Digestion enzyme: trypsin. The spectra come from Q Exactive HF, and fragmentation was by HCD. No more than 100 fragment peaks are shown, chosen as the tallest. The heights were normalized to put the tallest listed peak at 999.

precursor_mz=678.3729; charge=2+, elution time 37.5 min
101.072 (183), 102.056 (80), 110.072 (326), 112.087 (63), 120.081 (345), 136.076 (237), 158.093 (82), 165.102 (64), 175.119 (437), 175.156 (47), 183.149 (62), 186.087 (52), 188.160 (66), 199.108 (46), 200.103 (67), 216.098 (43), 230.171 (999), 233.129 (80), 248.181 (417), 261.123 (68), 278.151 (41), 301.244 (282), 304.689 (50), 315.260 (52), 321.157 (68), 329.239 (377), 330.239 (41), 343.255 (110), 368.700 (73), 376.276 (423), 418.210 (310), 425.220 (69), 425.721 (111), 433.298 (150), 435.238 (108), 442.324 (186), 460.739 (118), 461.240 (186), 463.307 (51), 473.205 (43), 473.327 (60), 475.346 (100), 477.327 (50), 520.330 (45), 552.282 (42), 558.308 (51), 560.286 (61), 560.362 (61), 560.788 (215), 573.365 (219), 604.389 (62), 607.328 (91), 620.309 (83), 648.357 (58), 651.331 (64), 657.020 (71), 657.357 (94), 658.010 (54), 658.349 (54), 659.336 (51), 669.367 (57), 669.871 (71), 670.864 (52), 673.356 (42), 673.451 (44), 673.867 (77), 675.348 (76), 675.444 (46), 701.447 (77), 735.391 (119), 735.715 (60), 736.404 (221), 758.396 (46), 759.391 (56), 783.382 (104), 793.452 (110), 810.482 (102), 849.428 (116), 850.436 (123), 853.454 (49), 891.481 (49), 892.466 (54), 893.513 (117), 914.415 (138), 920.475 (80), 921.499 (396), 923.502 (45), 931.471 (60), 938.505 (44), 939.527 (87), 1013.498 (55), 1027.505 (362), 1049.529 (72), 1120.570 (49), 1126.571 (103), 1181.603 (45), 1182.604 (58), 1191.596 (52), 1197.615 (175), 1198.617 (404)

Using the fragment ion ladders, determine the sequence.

The precursor's neutral mass is 1354.731 Da, given m/z 678.3729 and charge 2+.

The y series goes from the C-terminus, and its starting value is water plus a proton (19.018):
y1 175.119: +156.101 = R
y3 435.238: +260.119 = maybe L/I + M(+15.99), or P + Y; order not shown
y5 620.309: +185.071 = maybe A + N, or G + Q; order not shown
y6 783.382: +163.073 = Y
y7 914.415: +131.033 = M
y8 1027.505: +113.090 = L/I
Remainder from the last y ion to MH+: 328.23 = V with the terminal +229.16

Reading the b ions from the N-terminus, with a proton (1.007) as the start:
b1 329.239: +328.232 = V with the terminal +229.16
b2 442.324: +113.085 = L/I
b3 573.365: +131.041 = M
b5 793.452: +220.087 = maybe G + Y; order not shown
b6 921.499: +128.047 = Q
b8 1181.603: +260.104 = maybe L/I + M(+15.99), or P + Y; order not shown
Remainder from the last b ion to MH+ minus water: 156.12 = R

b 793.452 plus y 620.309 differs from the neutral mass plus two protons by 57.02 = G

From these steps alone: (tmt)-VLMYGQ[gap 260.104]R. Read L as L or I.

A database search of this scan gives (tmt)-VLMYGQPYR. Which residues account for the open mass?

PY accounts for the 260.104 gap (calc. 260.116).
The peptide's calculated mass is 1354.727 Da.

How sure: secure
Assignments: intact tag at 230.171, y1 at 175.119, b6 at 921.499, b1 at 329.239, y8 at 1027.505, y3-NH3 at 418.210, a1 at 301.244, imm(Y) at 136.076, b3 at 573.365, b2 at 442.324, imm(Q) at 101.072, y7 at 914.415, a6 at 893.513, b5 at 793.452, y3 at 435.238, y6 at 783.382, y5 at 620.309, y1-NH3 at 158.093, parent-NH3++ at 669.871, y2-NH3 at 321.157, imm(R-NH3) at 112.087, b8 isotope at 1182.604, parent-H2O++ at 669.367, b8 at 1181.603